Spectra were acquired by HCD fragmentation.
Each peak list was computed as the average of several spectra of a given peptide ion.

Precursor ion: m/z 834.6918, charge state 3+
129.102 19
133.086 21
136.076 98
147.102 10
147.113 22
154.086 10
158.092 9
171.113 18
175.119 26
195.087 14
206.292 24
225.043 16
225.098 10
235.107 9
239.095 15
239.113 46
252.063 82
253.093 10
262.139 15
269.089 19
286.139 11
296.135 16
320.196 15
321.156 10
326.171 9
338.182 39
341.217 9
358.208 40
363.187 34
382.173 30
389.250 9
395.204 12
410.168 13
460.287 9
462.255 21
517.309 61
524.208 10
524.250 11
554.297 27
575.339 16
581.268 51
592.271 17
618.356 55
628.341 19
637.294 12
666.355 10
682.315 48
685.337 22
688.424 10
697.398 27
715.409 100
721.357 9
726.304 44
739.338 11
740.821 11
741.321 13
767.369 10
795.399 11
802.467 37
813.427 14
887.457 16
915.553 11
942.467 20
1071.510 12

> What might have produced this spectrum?
THGVDTDY(ph)PLDHEFITGGEYR
Probability: 98%
Close rivals: n/a

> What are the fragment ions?
ion	m/z
Imm-Y	136.08
y1-NH3	158.09
y1	175.12
b2	239.11
b3	296.14
y2-NH3	321.16
int(PLD)	326.17
y2	338.18
b4	395.20
y4	524.25
y5	581.27
int(PLDHE)	592.27
y6	682.32
b7	726.30
int(PLDHEF)	739.34
y13++	767.37
y7	795.40
y8	942.47
y9	1071.51

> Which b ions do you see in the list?
b2, b3, b4 and b7.

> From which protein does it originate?
DNA gyrase subunit B (gyrB, P0AES6), residues 668 to 688.

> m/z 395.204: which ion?
At m/z 395.204 the ion is b4, which denotes the first 4 residues (THGV), charge 1+.

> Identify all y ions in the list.
y1, y2, y4, y5, y6, y7, y8, y9 and y13.